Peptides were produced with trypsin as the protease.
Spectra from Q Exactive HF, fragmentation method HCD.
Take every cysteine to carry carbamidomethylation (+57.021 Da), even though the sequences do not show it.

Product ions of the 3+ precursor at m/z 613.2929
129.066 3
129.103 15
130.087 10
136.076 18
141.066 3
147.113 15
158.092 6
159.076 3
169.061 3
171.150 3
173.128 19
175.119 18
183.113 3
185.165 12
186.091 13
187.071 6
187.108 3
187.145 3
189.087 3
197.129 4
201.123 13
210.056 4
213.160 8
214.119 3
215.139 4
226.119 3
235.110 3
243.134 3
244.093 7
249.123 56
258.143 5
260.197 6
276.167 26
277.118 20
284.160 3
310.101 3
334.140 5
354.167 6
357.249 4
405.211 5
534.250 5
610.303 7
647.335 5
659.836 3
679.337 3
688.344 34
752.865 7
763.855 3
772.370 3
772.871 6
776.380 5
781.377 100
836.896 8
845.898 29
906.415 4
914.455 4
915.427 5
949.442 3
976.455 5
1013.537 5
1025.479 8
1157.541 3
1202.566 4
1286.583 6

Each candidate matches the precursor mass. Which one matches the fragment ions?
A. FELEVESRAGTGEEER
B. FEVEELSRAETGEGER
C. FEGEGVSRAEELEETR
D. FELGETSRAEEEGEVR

It's C: FEGEGVSRAEELEETR. Per candidate, the matched b and y ions number 5 for A, 4 for B, 15 for C and 4 for D.

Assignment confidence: 99%
Fragment ions: 158.09 -> y1-17, 159.08 -> internal EG-28, 169.06 -> internal EG-18, 175.12 -> y1, 187.07 -> internal EG, 187.11 -> internal VS, 215.14 -> internal EL-28, 243.13 -> internal EL, 244.09 -> internal GEG, 249.12 -> a2, 276.17 -> y2, 277.12 -> b2, 334.14 -> b3, 405.21 -> y3, 534.25 -> y4, 610.30 -> y10(2+), 647.34 -> y5, 659.84 -> y11(2+), 679.34 -> y12-18(2+), 688.34 -> y12(2+), 752.87 -> y13(2+), 772.37 -> y14-18(2+), 772.87 -> y14-17(2+), 776.38 -> y6, 781.38 -> y14(2+), 836.90 -> y15-18(2+), 845.90 -> y15(2+), 915.43 -> b9-18, 976.46 -> y8, 1202.57 -> y10-17